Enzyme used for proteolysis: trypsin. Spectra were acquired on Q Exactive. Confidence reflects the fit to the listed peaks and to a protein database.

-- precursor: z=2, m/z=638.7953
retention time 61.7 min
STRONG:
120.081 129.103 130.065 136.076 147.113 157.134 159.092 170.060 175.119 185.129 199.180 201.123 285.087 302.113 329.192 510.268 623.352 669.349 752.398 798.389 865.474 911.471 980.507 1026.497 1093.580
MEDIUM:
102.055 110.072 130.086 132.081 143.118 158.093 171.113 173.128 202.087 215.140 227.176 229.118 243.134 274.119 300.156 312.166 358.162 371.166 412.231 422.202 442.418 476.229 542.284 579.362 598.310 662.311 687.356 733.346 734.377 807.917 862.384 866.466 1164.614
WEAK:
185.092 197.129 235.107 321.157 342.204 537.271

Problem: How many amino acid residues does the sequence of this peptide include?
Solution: Residues: 10.

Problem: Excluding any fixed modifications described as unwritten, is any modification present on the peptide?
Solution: Yes, as follows: oxidation on M7.

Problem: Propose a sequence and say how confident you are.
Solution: {"WDLEAWM[+15.9949]PGR": "99%"}

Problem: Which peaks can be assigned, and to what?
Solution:
y1: 175.119
y3: 329.192
y4: 476.229
y5: 662.311
y6: 733.346
y7: 862.384
b2: 302.113
y1-NH3: 158.093
y3-NH3: 312.166
y4-CH4SO: 412.231
y5-CH4SO: 598.310
y6-CH4SO: 669.349
y7-CH4SO: 798.389
y8-CH4SO: 911.471
y9-CH4SO: 1026.497
a2: 274.119
immonium E: 102.055
immonium W: 159.092
Looks chimeric with: LALDLEIATYR (2+, m/z 639.36): b2 185.129, y4 510.268, y5 623.352, y6 752.398, y7 865.474, y8 980.507